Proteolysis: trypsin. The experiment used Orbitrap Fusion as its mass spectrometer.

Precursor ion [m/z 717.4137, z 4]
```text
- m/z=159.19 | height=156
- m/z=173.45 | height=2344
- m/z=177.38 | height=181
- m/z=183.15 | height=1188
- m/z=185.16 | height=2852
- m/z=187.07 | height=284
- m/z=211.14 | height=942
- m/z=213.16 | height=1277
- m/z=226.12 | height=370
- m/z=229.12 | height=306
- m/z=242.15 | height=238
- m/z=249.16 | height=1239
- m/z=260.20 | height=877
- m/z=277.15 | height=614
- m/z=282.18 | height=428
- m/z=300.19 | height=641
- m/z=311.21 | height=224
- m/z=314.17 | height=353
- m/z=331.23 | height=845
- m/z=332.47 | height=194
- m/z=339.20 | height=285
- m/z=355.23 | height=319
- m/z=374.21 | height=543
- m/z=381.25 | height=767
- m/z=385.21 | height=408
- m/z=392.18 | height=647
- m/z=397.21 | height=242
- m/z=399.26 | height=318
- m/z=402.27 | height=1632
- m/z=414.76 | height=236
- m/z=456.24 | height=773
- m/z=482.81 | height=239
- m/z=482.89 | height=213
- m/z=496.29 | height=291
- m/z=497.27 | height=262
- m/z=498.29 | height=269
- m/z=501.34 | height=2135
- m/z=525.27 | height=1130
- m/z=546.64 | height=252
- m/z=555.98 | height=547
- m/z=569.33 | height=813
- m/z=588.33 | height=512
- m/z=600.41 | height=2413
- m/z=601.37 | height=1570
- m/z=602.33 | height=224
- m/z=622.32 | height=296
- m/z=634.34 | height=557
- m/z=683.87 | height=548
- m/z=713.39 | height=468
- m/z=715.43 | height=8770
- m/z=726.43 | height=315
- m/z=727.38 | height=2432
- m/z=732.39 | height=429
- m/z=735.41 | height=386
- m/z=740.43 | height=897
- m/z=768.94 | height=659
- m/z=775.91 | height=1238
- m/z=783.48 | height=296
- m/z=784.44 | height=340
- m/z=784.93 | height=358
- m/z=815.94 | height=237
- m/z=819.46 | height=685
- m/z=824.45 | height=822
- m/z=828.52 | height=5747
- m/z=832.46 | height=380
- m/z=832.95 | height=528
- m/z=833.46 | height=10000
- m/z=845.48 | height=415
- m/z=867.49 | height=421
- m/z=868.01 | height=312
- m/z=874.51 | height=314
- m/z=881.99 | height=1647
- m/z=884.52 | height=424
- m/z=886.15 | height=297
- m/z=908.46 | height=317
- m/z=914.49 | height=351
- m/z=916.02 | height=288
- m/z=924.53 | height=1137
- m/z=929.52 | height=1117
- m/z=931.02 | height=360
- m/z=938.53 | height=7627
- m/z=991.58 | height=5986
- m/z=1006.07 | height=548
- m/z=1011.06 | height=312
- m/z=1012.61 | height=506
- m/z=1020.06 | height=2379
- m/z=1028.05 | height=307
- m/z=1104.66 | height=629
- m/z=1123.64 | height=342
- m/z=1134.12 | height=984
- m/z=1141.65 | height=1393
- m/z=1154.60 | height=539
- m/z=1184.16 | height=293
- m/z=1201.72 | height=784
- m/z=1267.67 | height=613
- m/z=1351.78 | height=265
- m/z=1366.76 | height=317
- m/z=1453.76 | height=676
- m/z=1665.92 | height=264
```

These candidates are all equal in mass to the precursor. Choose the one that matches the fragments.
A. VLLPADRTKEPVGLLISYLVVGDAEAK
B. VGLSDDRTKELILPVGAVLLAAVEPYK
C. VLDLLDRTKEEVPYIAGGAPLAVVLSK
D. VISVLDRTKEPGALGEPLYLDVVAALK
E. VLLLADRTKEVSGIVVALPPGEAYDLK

Candidate D: VISVLDRTKEPGALGEPLYLDVVAALK. The counts of b and y ions that match are 2 for A, 0 for B, 2 for C, 30 for D and 2 for E.

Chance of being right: 0.99
Annotated peaks: 260.20 is y2, 331.23 is y3, 402.27 is y4, 501.34 is y5, 600.41 is y6, 715.43 is y7, 828.52 is y8, 414.76 is y8(2+), 991.58 is y9, 496.29 is y9(2+), 1104.66 is y10, 1201.72 is y11, 601.37 is y11(2+), 213.16 is b2, 300.19 is b3, 399.26 is b4, 884.52 is b8, 1012.61 is b9, 1141.65 is b10, 1366.76 is b13, 740.43 is b14(2+), 768.94 is b15(2+), 1665.92 is b16, 833.46 is b16(2+), 555.98 is b16(3+), 881.99 is b17(2+), 588.33 is b17(3+), 938.53 is b18(2+), 1020.06 is b19(2+), 1134.12 is b21(2+), 282.18 is b3-H2O, 381.25 is b4-H2O, 867.49 is b8-NH3, 1123.64 is b10-H2O, 824.45 is b16-H2O(2+), 929.52 is b18-H2O(2+), 1011.06 is b19-H2O(2+), 185.16 is a2, 183.15 is int PL-CO, 187.07 is int GE, 211.14 is int PL, 226.12 is int PGA, 229.12 is int LD, 242.15 is int GAL, 249.16 is int LY-CO, 277.15 is int LY, 314.17 is int DVV, 339.20 is int PGAL, 355.23 is int VAAL, 374.21 is int PLY, 385.21 is int DVVA, 392.18 is int YLD, 397.21 is int LGEP, 456.24 is int TKEP, 525.27 is int PGALGE